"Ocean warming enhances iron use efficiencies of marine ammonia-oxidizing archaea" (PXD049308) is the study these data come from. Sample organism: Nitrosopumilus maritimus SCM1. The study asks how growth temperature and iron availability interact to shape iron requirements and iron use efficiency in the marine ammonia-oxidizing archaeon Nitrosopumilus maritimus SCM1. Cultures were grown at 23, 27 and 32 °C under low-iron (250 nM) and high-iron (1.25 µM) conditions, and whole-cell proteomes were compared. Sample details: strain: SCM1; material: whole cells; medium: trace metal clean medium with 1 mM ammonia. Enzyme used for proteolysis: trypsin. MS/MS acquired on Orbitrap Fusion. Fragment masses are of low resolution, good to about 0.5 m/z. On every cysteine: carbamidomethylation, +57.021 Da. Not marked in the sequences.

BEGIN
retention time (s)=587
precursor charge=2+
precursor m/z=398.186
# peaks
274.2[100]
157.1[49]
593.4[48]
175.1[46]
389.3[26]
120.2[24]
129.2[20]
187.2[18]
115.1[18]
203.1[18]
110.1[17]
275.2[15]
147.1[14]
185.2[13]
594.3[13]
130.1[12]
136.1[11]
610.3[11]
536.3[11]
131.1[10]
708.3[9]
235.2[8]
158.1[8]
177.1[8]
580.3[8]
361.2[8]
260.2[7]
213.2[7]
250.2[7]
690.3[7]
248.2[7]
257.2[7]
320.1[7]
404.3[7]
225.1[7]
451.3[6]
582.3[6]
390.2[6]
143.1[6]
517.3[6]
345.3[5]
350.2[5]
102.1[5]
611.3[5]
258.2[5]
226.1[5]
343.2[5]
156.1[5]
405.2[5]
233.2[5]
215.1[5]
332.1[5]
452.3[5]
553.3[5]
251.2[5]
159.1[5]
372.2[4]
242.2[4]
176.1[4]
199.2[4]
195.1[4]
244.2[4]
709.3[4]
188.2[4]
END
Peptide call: SDGFDVR
Match confidence: 99%
Modified residues: none
Chemical formula: C33H50N10O13
Monoisotopic mass: 794.3559 Da
Matched intensity: 53%
Backbone bonds with an ion: 5 of 6
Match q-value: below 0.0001
Protein's organism: Nitrosopumilus maritimus
Measured neutral mass: 794.357 Da
Order not shown by the fragments: V6-R7
Explained peaks: 274.2 (y2) | 389.3 (y3) | 536.3 (y4) | 593.4 (y5) | 708.3 (y6) | 203.1 (b2) | 260.2 (b3) | 157.1 (y1-H2O) | 257.2 (y2-NH3) | 372.2 (y3-NH3) | 690.3 (y6-H2O) | 185.2 (b2-H2O) | 242.2 (b3-H2O) | 175.1 (y1 or a2) | 120.2 (imm. F) | 390.2 (y3 iso1) | 594.3 (y5 iso1) | 709.3 (y6 iso1)